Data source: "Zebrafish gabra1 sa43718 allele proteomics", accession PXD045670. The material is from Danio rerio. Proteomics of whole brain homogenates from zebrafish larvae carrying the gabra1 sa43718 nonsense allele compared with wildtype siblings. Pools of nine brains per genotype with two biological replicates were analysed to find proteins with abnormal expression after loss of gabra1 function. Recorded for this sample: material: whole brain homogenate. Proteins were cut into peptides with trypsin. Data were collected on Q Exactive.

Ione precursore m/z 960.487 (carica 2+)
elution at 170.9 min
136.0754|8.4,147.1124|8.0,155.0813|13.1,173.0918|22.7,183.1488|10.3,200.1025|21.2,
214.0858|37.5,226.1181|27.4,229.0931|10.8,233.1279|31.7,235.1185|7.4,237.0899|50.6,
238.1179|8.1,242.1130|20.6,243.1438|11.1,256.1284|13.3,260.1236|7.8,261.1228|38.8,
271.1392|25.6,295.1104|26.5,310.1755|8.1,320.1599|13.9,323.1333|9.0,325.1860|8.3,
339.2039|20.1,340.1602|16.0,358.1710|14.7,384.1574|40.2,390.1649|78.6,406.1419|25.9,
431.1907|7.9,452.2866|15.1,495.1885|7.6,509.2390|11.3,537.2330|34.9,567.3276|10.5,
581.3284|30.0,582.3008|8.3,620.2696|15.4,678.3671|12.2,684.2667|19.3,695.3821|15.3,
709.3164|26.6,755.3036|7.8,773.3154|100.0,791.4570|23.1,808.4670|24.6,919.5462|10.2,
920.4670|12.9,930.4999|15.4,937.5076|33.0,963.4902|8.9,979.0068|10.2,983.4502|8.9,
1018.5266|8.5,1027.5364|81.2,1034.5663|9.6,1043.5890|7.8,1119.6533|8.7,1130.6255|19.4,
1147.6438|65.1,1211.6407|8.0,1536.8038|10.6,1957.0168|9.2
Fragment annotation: 237.0899 -> y2, 384.1574 -> y3, 773.3154 -> y6, 983.4502 -> y8, 229.0931 -> b2, 582.3008 -> b5, 695.3821 -> b6, 808.4670 -> b7, 937.5076 -> b8, 1034.5663 -> b9, 1147.6438 -> b10, 1536.8038 -> b13, 173.0918 -> y2-CH4SO, 320.1599 -> y3-CH4SO, 495.1885 -> y4-H2O, 709.3164 -> y6-CH4SO, 755.3036 -> y6-H2O, 340.1602 -> b3-NH3, 1130.6255 -> b10-NH3, 1119.6533 -> a10, 339.2039 -> int. PQL, 390.1649 -> int. PYE, 452.2866 -> int. PQLL, 537.2330 -> int. PYEF, 581.3284 -> int. PQLLE, 684.2667 -> int. PYEFM[Oxidation], 136.0754 -> immonium Y
Rank 1: NNKPQLLEPIPYEFM[Oxidation]A - 99%
Mods: oxidation on M15
Matched intensity: 53%
Bonds covered: 9 of 15
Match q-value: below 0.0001
From protein: Large ribosomal subunit protein eL21 (rpl21, Q6IQQ0)
Neutral mass: 1918.959 Da
Residues the ladder does not order: K3-Q5, P11-E13, M15-A16